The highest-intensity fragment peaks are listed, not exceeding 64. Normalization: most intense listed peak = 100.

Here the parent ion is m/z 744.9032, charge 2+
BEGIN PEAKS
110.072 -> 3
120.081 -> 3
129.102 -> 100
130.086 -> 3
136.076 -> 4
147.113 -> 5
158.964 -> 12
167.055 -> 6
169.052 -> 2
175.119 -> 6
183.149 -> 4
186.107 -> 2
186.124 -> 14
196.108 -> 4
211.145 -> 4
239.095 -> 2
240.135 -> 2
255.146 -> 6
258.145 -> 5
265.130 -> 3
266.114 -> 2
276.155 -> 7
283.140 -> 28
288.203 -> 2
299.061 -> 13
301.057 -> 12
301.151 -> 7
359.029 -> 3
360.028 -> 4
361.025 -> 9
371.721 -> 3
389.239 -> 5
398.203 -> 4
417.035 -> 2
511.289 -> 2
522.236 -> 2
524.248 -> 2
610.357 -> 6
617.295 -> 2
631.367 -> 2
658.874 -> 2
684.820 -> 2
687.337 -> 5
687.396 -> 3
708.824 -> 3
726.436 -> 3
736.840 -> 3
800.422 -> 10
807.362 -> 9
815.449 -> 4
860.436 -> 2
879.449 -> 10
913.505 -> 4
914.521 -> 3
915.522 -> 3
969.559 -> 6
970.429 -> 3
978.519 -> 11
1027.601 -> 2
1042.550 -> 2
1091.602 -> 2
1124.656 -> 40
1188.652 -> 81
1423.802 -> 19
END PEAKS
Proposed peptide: DGKPLVTM[+15.9949]EIIEK
Estimated confidence: 0.99
Theoretical neutral mass: 1487.7905 Da | Backbone bonds with an ion: 10 of 12 | From protein: DNA-directed RNA polymerase subunit beta (rpoB, A0A060HG39) | Location: 546-558 | Organism: Nitrososphaera viennensis | Observed mass: 1487.792 Da
Fragment ions: [(129.10, "y1-H2O"), (1188.65, "y10"), (1124.66, "y10-CH4SO"), (283.14, "b3-H2O"), (978.52, "y8"), (879.45, "y7"), (301.15, "b3"), (276.16, "y2"), (610.36, "b6"), (147.11, "y1"), (389.24, "y3"), (258.15, "y2-H2O"), (687.34, "PLVTM[+15.9949]E internal"), (815.45, "y7-CH4SO"), (398.20, "b4"), (130.09, "y1-NH3"), (915.52, "y8-CH4SO isotope"), (914.52, "y8-CH4SO"), (687.40, "y12++"), (658.87, "y11++"), (631.37, "y5"), (511.29, "b5"), (1027.60, "y9-CH4SO"), (1091.60, "y9")]

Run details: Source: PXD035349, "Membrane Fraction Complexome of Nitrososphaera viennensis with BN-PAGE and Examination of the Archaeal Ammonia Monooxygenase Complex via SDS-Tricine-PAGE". Source species: Nitrososphaera viennensis EN76. Experimental condition: strain: EN76; material: membrane fraction; medium: freshwater medium with ammonium chloride and pyruvate; setting: continuous bioreactor culture; extract: n-dodecyl-beta-D-maltoside solubilised membrane proteins, gel bands. Protein cleavage by trypsin. The instrument used was Q Exactive HF. Where isotope peaks gave a fragment's charge, it was converted to its singly charged m/z.